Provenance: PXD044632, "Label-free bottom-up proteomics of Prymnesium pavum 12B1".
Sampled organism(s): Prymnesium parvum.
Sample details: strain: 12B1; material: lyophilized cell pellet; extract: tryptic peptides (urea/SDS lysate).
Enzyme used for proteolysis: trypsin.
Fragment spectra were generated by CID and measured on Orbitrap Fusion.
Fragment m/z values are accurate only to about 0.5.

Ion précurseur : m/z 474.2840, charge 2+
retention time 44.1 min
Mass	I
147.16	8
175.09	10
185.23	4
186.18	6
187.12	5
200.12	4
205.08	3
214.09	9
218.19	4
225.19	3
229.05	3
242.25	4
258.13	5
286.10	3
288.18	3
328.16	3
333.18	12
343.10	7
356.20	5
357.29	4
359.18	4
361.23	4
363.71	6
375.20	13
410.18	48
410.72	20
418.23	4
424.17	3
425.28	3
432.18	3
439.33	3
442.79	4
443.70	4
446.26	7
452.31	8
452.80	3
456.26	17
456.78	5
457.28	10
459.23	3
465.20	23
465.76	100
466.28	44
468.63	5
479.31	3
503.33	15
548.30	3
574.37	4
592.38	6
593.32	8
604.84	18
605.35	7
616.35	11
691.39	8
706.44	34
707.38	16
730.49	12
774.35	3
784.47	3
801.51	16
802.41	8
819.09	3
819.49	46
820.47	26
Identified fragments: y1 at 147.16, y2 at 218.19, y4 at 479.31, y5 at 592.38, y6 at 706.44, y7 at 819.49, y7²⁺ at 410.18, b2 at 242.25, b3 at 356.20, b6 at 730.49, b7 at 801.51, y5-H2O at 574.37, b2-NH3 at 225.19, b4-NH3 at 452.31, b7-NH3 at 784.47, a2 at 214.09, precursor-H2O²⁺ at 465.76, y6+i at 707.38, y7+i at 820.47
Assignment: KLNINFAK 99%
Theoretical neutral mass: 946.5600 Da
Share of listed intensity explained: 51%
Bonds covered: 6 of 7
Neutral mass: 946.553 Da
Order not shown by the fragments: N5-F6